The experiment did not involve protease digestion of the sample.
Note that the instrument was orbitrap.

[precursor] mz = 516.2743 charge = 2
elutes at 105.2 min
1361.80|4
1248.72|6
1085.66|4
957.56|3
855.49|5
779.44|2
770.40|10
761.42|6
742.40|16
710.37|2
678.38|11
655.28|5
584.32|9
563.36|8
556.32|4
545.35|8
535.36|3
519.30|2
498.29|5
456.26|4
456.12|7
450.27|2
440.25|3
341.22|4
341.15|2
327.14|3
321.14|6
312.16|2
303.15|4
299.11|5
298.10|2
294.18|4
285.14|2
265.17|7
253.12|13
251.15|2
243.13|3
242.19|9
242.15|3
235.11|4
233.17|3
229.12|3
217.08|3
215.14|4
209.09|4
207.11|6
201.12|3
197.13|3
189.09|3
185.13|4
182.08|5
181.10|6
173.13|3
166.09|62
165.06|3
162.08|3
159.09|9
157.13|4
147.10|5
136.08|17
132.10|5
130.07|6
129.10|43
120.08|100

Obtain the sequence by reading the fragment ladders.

The precursor has m/z 516.2743 and charge 2+, which gives a neutral mass of 1030.534 Da.

Reading from the C-terminal end, the y series starts at water plus a proton (19.018):
y1 166.09: +147.07 = F
y2 253.12: +87.03 = S
y ion 710.37: +457.25 = residues not identified by this step
Interval from the last y ion to the full peptide (MH+): 321.17 = residues not identified by this step

b ladder as read from the N-terminus, with a proton (1.007) as the base:
b2 209.09: +208.08 = tentatively A + H, order unknown
b4 450.27: +241.18 = tentatively K + L/I, order unknown
b5 563.36: +113.09 = L/I
b6 678.38: +115.02 = D
b7 779.44: +101.06 = T
The last b ion falls 234.09 short of MH+ minus water, which corresponds to tentatively A + Y, or F + S, order unknown

b 209.09 plus y 710.37 differs from the neutral mass plus two protons by 113.09 = L/I
b 450.27 plus y 710.37 differs from the neutral mass plus two protons by 128.09 = K

From these steps alone: (208.08 Da)LKLDTSF. L stands for leucine or isoleucine, which have the same mass.

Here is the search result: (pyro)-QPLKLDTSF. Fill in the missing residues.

- (pyro)-QP: calculated 208.085, observed 208.08
Whole peptide: calculated 1030.534 Da, measured 1030.534.

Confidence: very high, 99%
Fragment matches:
mz,ion
120.08,immonium F
166.09,y1
253.12,y2
678.38,b6
242.19,internal-LK
563.36,b5
545.35,b5-H2O
761.42,b7-H2O
181.10,a2
209.09,b2
294.18,a3
235.11,y2-H2O
217.08,internal-DT
229.12,internal-LD
201.12,internal-LD-CO
189.09,internal-TS
535.36,a5
710.37,y6
450.27,b4
779.44,b7